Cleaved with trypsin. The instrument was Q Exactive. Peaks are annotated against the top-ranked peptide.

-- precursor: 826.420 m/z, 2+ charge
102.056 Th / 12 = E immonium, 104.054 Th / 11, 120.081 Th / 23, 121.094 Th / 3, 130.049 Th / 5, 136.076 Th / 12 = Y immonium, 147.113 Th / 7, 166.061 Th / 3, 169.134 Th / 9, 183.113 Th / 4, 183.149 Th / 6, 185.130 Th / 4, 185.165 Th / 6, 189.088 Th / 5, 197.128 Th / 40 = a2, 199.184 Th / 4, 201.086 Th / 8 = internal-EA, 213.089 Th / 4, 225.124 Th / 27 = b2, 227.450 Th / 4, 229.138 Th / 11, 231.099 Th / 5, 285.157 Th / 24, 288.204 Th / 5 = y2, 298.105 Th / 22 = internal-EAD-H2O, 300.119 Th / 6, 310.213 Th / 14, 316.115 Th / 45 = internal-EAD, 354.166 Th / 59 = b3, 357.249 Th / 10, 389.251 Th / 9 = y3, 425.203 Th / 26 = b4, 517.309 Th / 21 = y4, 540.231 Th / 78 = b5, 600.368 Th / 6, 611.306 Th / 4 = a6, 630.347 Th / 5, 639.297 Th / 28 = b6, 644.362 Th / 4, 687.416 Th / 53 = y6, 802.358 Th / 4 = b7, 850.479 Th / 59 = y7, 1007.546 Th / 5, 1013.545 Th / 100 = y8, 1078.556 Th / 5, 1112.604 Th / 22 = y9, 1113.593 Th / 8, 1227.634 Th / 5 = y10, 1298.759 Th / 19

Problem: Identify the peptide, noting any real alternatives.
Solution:
1) (-17.03)-QIEADVYYGIQTLR: 0.99